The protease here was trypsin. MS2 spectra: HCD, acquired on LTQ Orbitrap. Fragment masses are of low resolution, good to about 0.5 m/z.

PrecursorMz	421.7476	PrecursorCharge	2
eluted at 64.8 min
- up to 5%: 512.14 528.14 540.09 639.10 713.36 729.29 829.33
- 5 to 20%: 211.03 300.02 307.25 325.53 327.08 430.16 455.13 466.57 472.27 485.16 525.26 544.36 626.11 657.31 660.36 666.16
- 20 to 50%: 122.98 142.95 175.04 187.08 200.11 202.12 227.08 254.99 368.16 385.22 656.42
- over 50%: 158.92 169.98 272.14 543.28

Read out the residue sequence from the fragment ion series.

Precursor: m/z 421.7476; charge: 2+; neutral mass: 841.481 Da.

y ions, from the C-terminus, starting at water plus a proton (19.018):
y1 175.04: +156.02 = R
y3 385.22: +210.18 = maybe L/I + P; order not shown
y4 472.27: +87.05 = S
y5 543.28: +71.01 = A
y6 656.42: +113.14 = L/I
Remaining mass between the last y ion and MH+: 186.07 = W

These steps get as far as WLAS(210.18 Da)R, leaving the gaps open. Each L may be isoleucine.

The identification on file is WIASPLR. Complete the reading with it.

Gap 210.18 -> PL (210.137)
Calculated mass 841.481 Da; observed 841.481 Da.

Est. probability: 0.99
Annotation:
| m/z | ion |
|---|---|
| 175.04 | y1 |
| 385.22 | y3 |
| 472.27 | y4 |
| 543.28 | y5 |
| 656.42 | y6 |
| 300.02 | b2 |
| 368.16 | y3-NH3 |
| 455.13 | y4-NH3 |
| 525.26 | y5-H2O |
| 272.14 | a2 |
| 430.16 | a4 |
| 544.36 | y5 13C |
| 657.31 | y6 13C |